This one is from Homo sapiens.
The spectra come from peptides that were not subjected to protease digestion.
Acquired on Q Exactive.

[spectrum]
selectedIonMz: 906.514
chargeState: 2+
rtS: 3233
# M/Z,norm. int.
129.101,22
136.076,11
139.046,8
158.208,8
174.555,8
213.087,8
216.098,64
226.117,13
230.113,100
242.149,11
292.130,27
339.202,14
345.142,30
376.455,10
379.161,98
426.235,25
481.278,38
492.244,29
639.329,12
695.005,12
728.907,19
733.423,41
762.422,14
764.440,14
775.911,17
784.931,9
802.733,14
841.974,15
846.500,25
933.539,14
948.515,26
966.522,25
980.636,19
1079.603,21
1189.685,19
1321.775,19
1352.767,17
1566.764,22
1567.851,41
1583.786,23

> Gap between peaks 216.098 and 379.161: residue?
The separation is 163.063, consistent with tyrosine (Y) at residue mass 163.063.

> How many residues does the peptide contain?
The peptide has 15 residues.

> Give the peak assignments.
379.161 = b3+, 216.098 = b2+, 733.423 = b6+, 1567.851 = b13+, 492.244 = b4+, 292.130 = int QY, 948.515 = y8-H2O+, 846.500 = b7+, 966.522 = y8+, 1079.603 = y9+, 775.911 = b13-NH3++, 933.539 = b8+, 242.149 = int QI, 136.076 = Y immonium

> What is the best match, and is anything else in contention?
* SQYLKLLSSQKYQIL	very strong, 99%